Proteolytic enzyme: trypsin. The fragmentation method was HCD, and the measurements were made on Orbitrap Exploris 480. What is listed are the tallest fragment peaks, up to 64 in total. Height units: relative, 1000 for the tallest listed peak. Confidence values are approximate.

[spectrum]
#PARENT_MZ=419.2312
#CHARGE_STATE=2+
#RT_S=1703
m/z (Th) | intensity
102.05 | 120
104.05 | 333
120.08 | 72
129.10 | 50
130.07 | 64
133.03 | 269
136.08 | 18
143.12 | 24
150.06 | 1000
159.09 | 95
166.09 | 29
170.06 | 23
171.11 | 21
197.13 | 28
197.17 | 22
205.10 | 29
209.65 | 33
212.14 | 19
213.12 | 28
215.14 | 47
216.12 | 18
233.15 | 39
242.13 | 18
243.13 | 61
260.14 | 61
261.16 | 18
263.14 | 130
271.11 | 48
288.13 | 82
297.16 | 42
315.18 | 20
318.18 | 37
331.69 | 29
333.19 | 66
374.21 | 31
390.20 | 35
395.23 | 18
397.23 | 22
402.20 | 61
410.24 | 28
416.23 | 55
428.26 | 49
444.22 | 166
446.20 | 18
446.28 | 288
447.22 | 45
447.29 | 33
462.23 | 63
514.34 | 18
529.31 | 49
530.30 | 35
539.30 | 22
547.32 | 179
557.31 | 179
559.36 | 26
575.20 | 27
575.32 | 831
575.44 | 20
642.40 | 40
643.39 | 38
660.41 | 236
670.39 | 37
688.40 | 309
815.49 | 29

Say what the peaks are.
150.06 = y_1, 575.32 = b_5, 104.05 = imm(M), 688.40 = b_6, 446.28 = b_4, 660.41 = a_6, 557.31 = b_5-H2O, 547.32 = a_5, 263.14 = y_2, 102.05 = imm(E), 120.08 = imm(F), 333.19 = b_3, 243.13 = IE internal, 215.14 = IE-CO internal, 447.22 = GFIE internal, 670.39 = b_6-H2O, 318.18 = GFI internal, 390.20 = FIE internal, 205.10 = GF internal, 315.18 = b_3-H2O, 261.16 = FI internal

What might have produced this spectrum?
KGFIEIM
ID confidence: 0.90

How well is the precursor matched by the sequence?
Calculated m/z: 419.2306; error: +1.5 ppm.

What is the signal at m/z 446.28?
At m/z 446.28: b_4, corresponding to the first 4 residues (KGFI), charge 1+.

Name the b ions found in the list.
b3, b4, b5 and b6.